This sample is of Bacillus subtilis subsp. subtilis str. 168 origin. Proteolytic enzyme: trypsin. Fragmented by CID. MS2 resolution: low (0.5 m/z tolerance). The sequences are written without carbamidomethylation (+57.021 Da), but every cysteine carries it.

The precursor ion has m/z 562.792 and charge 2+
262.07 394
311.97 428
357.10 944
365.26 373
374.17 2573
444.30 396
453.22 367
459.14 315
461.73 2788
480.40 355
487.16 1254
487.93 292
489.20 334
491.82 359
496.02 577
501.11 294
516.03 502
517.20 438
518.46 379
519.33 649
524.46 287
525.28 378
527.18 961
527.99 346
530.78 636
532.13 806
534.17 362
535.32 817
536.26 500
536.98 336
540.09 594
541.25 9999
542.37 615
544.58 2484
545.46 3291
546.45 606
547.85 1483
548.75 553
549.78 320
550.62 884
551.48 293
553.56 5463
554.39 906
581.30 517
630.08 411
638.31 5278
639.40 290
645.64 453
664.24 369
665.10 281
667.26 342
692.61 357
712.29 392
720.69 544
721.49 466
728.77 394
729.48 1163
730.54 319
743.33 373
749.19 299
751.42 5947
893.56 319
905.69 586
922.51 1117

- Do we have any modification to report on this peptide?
  Yes, report carbamylation on K3.

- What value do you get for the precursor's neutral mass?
  1123.569 Da, the result of (m/z minus 1.00728) times 2.

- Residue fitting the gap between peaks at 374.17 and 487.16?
  The spacing comes out at 112.99. That corresponds to leucine or isoleucine (L/I), residue mass 113.08.

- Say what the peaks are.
  357.10  b3-17
365.26  y3
374.17  b3
461.73  y8^2+
487.16  b4
527.18  b5-17 or y9^2+
553.56  p-18^2+
581.30  y5
638.31  y6
639.40  y6 isotope
743.33  b7-17
751.42  y7
922.51  y8

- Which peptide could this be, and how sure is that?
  {"AMK[Carbamyl]IGTDAFK": "probable"}

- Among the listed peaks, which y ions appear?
  y3, y5, y6, y7 and y8.

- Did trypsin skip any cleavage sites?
  Missed sites: 0.